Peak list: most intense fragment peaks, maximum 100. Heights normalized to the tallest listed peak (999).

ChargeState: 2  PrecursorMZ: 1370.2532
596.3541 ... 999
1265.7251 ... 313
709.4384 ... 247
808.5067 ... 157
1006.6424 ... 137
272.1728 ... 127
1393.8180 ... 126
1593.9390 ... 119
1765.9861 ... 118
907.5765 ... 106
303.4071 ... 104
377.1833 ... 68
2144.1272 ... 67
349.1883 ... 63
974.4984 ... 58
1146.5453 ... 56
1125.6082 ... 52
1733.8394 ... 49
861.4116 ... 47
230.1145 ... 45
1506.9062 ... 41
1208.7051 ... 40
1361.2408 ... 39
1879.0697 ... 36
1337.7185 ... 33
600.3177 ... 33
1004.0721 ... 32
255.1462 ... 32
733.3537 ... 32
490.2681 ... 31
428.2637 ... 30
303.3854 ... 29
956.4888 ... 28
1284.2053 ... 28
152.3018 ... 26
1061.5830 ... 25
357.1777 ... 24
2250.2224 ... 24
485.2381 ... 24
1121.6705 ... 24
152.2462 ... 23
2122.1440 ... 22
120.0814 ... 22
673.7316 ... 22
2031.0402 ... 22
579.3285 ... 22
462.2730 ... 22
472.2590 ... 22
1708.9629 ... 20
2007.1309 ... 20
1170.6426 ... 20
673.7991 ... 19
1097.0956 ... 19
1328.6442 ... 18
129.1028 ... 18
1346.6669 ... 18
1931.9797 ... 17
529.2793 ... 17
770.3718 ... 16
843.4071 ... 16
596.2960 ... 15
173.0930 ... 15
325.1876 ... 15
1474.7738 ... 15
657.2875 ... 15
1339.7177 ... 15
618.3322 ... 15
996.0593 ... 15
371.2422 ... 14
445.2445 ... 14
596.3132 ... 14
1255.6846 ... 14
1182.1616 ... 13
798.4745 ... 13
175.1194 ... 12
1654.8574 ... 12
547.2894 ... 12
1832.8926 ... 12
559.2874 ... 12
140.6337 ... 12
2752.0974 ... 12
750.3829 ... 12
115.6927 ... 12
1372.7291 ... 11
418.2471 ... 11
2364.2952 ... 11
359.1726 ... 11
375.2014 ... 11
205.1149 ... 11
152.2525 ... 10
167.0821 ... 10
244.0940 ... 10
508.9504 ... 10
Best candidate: TAGFIGADQLGDSLKGSDVVVIPAGVPR (highly likely)
Modified residues: none
Theoretical neutral mass: 2738.4603 Da
Mass error: +11.5 ppm
Bonds covered: 25 of 27
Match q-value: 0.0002
Protein's organism: Drosophila melanogaster
Measured neutral mass: 2738.492 Da
Ions assigned: 596.3541 y6, 1265.7251 y13, 709.4384 y7, 808.5067 y8, 1006.6424 y10, 272.1728 y2, 1393.8180 y14, 1593.9390 y16, 1765.9861 y18, 907.5765 y9, 377.1833 b4, 2144.1272 b22, 349.1883 a4, 974.4984 b10, 1146.5453 b12, 1125.6082 y23^2, 1733.8394 b18, 861.4116 b9, 230.1145 b3, 1506.9062 y15, 1208.7051 y12, 1361.2408 prec-H2O^2, 1879.0697 y19, 600.3177 b7-H2O, 1004.0721 y20^2, 255.1462 y2-NH3, 733.3537 b8, 490.2681 b5, 428.2637 y4, 956.4888 b10-H2O, 1284.2053 y26^2, 1061.5830 y21^2, 357.1777 internal DQL, 2250.2224 y23, 1121.6705 y11, 2122.1440 y21, 120.0814 F immonium, 2031.0402 b21, 579.3285 y6-NH3, 462.2730 a5, 472.2590 b5-H2O, 1708.9629 y17, 2007.1309 y20, 1097.0956 y22^2, 1328.6442 b14-H2O, 1346.6669 b14, 1931.9797 b20, 529.2793 b6-H2O, 843.4071 b9-H2O, 173.0930 b2, 325.1876 internal PAGV, 618.3322 b7, 371.2422 y3, 1255.6846 y25^2, 1182.1616 y24^2, 175.1194 y1, 547.2894 b6, 359.1726 b4-H2O, 375.2014 internal GFIG, 244.0940 internal DQ

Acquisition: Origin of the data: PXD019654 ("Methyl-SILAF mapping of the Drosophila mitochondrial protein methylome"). The sample material stems from Drosophila melanogaster. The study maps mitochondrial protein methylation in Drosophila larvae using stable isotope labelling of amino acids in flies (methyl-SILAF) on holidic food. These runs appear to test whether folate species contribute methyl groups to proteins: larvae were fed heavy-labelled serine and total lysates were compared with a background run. Protein digestion was performed with trypsin. Fragmentation method: HCD.